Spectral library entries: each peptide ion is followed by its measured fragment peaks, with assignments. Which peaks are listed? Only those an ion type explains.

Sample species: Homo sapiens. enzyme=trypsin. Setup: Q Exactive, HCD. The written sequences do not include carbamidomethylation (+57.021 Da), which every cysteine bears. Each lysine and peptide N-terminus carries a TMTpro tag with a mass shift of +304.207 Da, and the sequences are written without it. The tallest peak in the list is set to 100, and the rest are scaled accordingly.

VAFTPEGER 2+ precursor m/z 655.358
102.055; I=9 imm E
112.087; I=14 imm R-NH3
120.081; I=14 imm F
158.092; I=22 y1-NH3
175.119; I=100 y1
284.123; I=15 internal PEG
305.214; I=34 cleaved tag
344.156; I=12 y3-NH3
361.182; I=75 y3
376.287; I=28 a1
404.282; I=38 b1
413.166; I=17 internal PEGE
475.320; I=28 b2
570.251; I=39 y5-NH3
587.277; I=32 y5
622.387; I=31 b3
723.434; I=27 b4
835.393; I=11 y7
906.429; I=29 y8
Probability correct: 99%

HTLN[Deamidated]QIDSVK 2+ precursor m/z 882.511
110.072; I=22 imm H
215.139; I=5 internal TL
244.093; I=8 internal N[Deamidated]Q
305.214; I=50 cleaved tag
357.176; I=8 internal LN[Deamidated]Q
414.279; I=64 a1
442.273; I=100 b1
451.320; I=99 y1
515.326; I=9 a2
525.309; I=18 b2-H2O
543.321; I=52 b2
550.388; I=20 y2
628.411; I=10 a3
637.420; I=75 y3
638.391; I=6 b3-H2O
656.406; I=21 b3
752.447; I=35 y4
753.415; I=7 b4-H2O
771.432; I=99 b4
865.533; I=14 y5
871.494; I=11 a5
873.507; I=8 precursor-H2O^2
899.490; I=54 b5
975.577; I=7 y6-H2O
976.564; I=11 y6-NH3
984.578; I=10 a6
993.589; I=20 y6
1012.574; I=20 b6
1108.616; I=15 y7
1109.601; I=9 b7-H2O
1127.601; I=46 b7
1196.625; I=15 b8-H2O
1214.629; I=11 b8
1221.699; I=9 y8
1295.692; I=8 b9-H2O
1313.703; I=8 b9
1322.752; I=16 y9
Probability correct: 99%

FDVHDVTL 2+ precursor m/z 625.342
110.072; I=100 imm H
120.081; I=15 imm F
201.124; I=9 internal VT
215.139; I=3 y2-H2O
233.150; I=6 y2
237.135; I=10 internal VH
253.094; I=23 internal HD
305.215; I=11 cleaved tag
352.162; I=17 internal DVH
402.223; I=20 b4^2
452.283; I=6 b1
459.737; I=68 b5^2
467.189; I=2 internal DVHD
567.311; I=83 b2
638.384; I=10 a3
666.380; I=72 b3
Probability correct: 95%

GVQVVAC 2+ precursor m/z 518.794
101.071; I=10 imm Q
171.149; I=1 internal VV-CO
179.049; I=88 y1
199.144; I=1 internal VV
228.135; I=1 internal VQ
232.075; I=1 y2-H2O
250.086; I=33 y2
305.214; I=3 cleaved tag
362.236; I=19 b1
433.310; I=8 a2
461.305; I=45 b2
561.368; I=11 a3
589.363; I=100 b3
660.437; I=15 a4
671.406; I=1 b4-NH3
688.432; I=44 b4
759.506; I=2 a5
787.499; I=6 b5
Probability correct: 99%

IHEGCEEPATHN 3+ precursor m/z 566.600
102.055; I=8 imm E
110.072; I=100 imm H
141.102; I=2 internal PA-CO
169.097; I=4 internal PA
211.119; I=3 internal TH-CO
218.059; I=2 internal GC
239.114; I=9 internal TH
252.109; I=4 y2-H2O
252.134; I=4 internal PAT-H2O
253.093; I=5 y2-NH3
267.108; I=3 internal HE
270.120; I=15 y2
270.143; I=3 internal PAT
278.182; I=12 b2^2
290.080; I=2 internal CE
305.214; I=10 cleaved tag
329.091; I=3 internal EGC-H2O
342.704; I=8 b3^2
347.102; I=2 internal EGC
371.167; I=5 y3
371.214; I=8 b4^2
390.303; I=12 a1
407.204; I=2 internal PATH
418.298; I=41 b1
451.230; I=6 b5^2
515.751; I=10 b6^2
527.362; I=4 a2
539.257; I=9 y5
555.357; I=12 b2
571.267; I=2 b7-H2O^2
580.272; I=16 b7^2
628.798; I=4 b8^2
684.401; I=4 b3
741.420; I=3 b4
1159.538; I=3 b7
Probability correct: 99%